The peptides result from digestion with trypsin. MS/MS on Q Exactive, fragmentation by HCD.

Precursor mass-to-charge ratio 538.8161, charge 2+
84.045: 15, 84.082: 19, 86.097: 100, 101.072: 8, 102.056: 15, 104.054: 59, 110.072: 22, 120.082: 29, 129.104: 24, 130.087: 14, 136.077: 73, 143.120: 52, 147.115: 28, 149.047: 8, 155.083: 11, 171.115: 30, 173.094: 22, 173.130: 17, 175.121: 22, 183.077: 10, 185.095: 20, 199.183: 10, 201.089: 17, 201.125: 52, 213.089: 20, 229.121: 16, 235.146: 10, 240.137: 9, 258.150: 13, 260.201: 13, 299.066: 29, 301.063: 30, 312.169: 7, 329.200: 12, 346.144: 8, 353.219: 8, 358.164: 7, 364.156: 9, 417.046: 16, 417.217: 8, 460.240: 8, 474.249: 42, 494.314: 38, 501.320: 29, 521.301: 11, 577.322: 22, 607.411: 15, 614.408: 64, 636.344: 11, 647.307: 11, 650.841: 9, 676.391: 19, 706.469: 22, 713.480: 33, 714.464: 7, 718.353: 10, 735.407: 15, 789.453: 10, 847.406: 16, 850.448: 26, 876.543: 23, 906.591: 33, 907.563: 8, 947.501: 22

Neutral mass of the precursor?
1075.618 Da = 2 × (m/z − 1.00728).

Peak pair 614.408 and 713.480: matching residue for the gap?
Observed 99.072, residue mass 99.068, matched to valine (V).

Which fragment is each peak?
175.12 -> y1 +R, 501.32 -> y4 +NIV, 614.41 -> y5 +L, 713.48 -> y6 +V, 876.54 -> y7 +Y, 201.09 -> b2 +EA, 364.16 -> b3 +Y, 183.08 -> b2-H2O, 346.14 -> b3-H2O, 102.06 -> a1, 173.09 -> a2, 84.05 -> E-H2O immonium, 86.10 -> L/I immonium, 136.08 -> Y immonium

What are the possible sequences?
EAYVLNIVR (confidence 0.99)

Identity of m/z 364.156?
The peak at m/z 364.156 is assigned to b3, which represents the first 3 residues (EAY), charge 1+.

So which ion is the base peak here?
Peak at m/z 86.097, assigned L/I immonium: the immonium ion of leucine or isoleucine.